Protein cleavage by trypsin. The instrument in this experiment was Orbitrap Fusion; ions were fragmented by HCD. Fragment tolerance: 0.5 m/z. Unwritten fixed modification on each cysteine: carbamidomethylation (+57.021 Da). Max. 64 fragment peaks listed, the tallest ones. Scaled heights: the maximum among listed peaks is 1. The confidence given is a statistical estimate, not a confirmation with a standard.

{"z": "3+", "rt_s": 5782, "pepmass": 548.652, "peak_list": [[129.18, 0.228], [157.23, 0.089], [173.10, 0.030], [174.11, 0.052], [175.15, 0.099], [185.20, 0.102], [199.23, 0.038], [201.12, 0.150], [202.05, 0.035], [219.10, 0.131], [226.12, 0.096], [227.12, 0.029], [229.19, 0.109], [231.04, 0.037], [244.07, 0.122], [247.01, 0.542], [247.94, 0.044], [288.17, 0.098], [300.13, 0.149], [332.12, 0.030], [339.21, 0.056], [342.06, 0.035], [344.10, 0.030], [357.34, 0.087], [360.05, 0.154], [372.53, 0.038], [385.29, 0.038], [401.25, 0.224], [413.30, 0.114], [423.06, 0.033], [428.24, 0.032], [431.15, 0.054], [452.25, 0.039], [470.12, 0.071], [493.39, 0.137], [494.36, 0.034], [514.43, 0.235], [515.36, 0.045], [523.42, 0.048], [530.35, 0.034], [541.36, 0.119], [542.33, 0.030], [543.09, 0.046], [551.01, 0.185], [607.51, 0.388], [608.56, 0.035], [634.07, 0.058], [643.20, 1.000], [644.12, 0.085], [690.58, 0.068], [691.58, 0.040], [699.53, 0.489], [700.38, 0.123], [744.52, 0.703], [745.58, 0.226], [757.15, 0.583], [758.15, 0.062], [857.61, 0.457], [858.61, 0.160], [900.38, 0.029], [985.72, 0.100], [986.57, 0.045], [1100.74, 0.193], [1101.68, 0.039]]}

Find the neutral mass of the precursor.
A neutral mass of 1642.934 Da follows from (m/z − 1.00728) × 3.

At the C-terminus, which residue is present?
That is arginine (R).

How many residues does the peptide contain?
It has 14 residues.

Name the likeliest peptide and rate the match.
1. MDIALDKITEIILR (0.99)

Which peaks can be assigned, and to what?
y1 at 175.15, y2 at 288.17, y3 at 401.25, y3++ at 201.12, y4 at 514.43, y6 at 744.52, y7 at 857.61, y8 at 985.72, y8++ at 493.39, y9 at 1100.74, y9++ at 551.01, y10++ at 607.51, y12++ at 699.53, y13++ at 757.15, b2 at 247.01, b3 at 360.05, b4 at 431.15, b8 at 900.38, y1-H2O at 157.23, b2-H2O at 229.19, b3-H2O at 342.06, b4-H2O at 413.30, b7-H2O++ at 385.29, a2 at 219.10, a3 at 332.12, y11++ or y5 at 643.20, y4 iso1 at 515.36, y6 iso1 at 745.58, y7 iso1 at 858.61, y8 iso1 at 986.57, y9 iso1 at 1101.68

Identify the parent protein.
DUF3775 domain-containing protein (BK022_18110, A0A1S1P395), residues 1 to 14; it is shared, with other genes numbering 1.